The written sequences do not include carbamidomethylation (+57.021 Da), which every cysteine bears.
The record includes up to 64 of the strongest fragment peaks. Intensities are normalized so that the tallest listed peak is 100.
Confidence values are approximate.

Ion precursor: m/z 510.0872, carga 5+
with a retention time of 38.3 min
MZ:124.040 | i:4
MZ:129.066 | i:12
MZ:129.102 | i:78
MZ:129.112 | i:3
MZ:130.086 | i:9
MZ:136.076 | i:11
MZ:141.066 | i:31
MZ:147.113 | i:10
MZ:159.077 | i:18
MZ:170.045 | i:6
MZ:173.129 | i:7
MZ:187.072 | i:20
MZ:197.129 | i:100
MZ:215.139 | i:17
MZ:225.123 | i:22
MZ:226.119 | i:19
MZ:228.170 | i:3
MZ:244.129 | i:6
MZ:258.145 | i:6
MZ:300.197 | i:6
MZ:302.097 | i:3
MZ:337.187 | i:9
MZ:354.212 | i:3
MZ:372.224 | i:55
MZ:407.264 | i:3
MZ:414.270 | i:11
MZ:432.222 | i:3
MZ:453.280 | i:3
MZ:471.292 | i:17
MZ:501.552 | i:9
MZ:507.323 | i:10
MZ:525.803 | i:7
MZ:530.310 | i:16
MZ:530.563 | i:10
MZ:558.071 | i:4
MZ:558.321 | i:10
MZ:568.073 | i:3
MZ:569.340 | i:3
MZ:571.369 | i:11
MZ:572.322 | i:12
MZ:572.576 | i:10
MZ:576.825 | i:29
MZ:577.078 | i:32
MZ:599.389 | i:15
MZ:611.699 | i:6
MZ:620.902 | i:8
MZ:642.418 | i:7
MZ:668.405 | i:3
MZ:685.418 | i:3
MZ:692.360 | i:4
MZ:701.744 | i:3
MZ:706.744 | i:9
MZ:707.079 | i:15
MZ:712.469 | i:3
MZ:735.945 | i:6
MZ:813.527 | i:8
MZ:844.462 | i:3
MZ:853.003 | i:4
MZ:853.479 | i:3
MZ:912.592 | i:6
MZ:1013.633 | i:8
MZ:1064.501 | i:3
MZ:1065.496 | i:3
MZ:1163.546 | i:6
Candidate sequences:
#1 ELGEDGLKAYTEVKTVTIKVPQK 99%
Chemical formula: C114H192N28O37; Calculated mass: 2545.4003 Da; Explained intensity: 47%; Protein: Aldehyde dehydrogenase X, mitochondrial (ALDH1B1, P30837); Location: 493-515; Species: Homo sapiens; Measured neutral mass: 2545.400 Da; Order not fixed by the main ion series: E1-E4, G6-L7, A9-Y10, P21-Q22
Labelled peaks: y1-H2O 129.102, y1-NH3 130.086, imm. Y 136.076, y1 147.113, a2 215.139, b2-H2O 225.123, y2-NH3 258.145, y5^2+ 300.197, GED internal 302.097, y3-H2O 354.212, y3 372.224, y7^2+ 407.264, y11^3+ 414.270, y4-H2O 453.280, y4 471.292, y9^2+ 507.323, y10^2+ 571.369, y5 599.389, y16^3+ 611.699, y11^2+ 620.902, y18^3+ 668.405, y12^2+ 685.418, y19^3+ 706.744, y19^3+ isotope 707.079, y6 712.469, y13^2+ 735.945, y7 813.527, y15^2+ 853.003, y8 912.592, y9 1013.633

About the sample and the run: The material is from Homo sapiens. The protease here was trypsin. How were the ions fragmented? By HCD.